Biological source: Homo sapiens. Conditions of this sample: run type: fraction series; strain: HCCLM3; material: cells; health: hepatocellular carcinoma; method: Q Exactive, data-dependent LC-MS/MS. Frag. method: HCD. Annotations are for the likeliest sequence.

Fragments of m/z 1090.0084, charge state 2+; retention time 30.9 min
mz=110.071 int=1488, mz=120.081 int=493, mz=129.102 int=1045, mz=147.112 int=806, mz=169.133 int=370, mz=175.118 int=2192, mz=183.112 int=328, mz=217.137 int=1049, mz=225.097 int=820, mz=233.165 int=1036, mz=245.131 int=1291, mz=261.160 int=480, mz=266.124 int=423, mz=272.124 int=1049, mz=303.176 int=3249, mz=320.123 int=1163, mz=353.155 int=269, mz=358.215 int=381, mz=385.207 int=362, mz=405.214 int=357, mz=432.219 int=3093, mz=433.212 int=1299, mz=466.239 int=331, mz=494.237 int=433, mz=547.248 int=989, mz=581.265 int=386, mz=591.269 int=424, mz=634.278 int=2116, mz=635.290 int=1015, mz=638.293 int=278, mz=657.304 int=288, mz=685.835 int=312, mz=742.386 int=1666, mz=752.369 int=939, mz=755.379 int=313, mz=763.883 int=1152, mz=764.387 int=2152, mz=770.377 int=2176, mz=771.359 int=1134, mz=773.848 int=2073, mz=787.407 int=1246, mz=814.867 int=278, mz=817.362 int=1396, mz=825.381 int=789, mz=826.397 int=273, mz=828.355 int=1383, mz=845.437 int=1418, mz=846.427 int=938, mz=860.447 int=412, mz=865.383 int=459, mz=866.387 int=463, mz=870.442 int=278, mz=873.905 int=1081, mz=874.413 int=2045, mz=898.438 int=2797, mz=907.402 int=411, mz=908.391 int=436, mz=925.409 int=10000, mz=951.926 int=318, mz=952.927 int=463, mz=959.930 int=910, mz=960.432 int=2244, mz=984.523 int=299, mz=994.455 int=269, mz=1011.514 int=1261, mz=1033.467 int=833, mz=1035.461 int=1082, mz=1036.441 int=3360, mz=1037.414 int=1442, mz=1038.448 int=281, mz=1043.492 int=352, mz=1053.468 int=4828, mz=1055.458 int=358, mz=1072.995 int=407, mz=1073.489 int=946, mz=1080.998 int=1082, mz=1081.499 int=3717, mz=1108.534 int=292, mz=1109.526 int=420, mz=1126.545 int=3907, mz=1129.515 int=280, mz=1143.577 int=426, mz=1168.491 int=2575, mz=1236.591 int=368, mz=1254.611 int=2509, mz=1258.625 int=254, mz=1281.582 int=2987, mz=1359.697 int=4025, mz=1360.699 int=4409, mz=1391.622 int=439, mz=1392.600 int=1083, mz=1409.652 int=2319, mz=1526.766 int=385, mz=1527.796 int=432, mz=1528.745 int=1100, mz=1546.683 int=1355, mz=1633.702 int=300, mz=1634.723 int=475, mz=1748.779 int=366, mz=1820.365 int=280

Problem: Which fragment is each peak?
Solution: 175.118 -> y(1)+ +R, 303.176 -> y(2)+ +Q, 432.219 -> y(3)+ +E, 547.248 -> y(4)+ +D, 634.278 -> y(5)+ +S, 828.355 -> y(7)+ +GH, 925.409 -> y(8)+ +P, 1053.468 -> y(9)+ +Q, 1168.491 -> y(10)+ +D, 1281.582 -> y(11)+ +L, 1409.652 -> y(12)+ +Q, 1546.683 -> y(13)+ +H, 773.848 -> y(13)++, 1633.702 -> y(14)+ +S, 817.362 -> y(14)++, 873.905 -> y(15)++ +L, 959.930 -> y(17)++ +GD, 1033.467 -> y(18)++ +F, 261.160 -> b(2)+ +IF, 433.212 -> b(4)+ +GD, 770.377 -> b(7)+ +LSH, 898.438 -> b(8)+ +Q, 1011.514 -> b(9)+ +L, 1126.545 -> b(10)+ +D, 1254.611 -> b(11)+ +Q, 874.413 -> b(16)++, 907.402 -> y(8)-H2O+, 908.391 -> y(8)-NH3+, 1035.461 -> y(9)-H2O+, 1036.441 -> y(9)-NH3+, 1391.622 -> y(12)-H2O+, 1392.600 -> y(12)-NH3+, 865.383 -> y(15)-NH3++, 752.369 -> b(7)-H2O+, 1108.534 -> b(10)-H2O+, 1109.526 -> b(10)-NH3+, 1236.591 -> b(11)-H2O+, 994.455 -> b(18)-NH3++, 233.165 -> a(2)+, 405.214 -> a(4)+, 742.386 -> a(7)+, 870.442 -> a(8)+, 1080.998 -> prec-H2O++, 1081.499 -> prec-NH3++, 225.097 -> int. SH, 266.124 -> int. HQ, 320.123 -> int. FGD, 353.155 -> int. SHQ, 466.239 -> int. LSHQ, 494.237 -> int. HQLD, 110.071 -> imm(H), 120.081 -> imm(F)

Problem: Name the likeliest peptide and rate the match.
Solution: IFGDLSHQLDQPGHSDEQR (0.99)

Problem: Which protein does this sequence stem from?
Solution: Bridging integrator 3 (BIN3, Q9NQY0), residues 215 to 233.

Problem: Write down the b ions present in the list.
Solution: b2, b4, b7, b8, b9, b10, b11 and b16.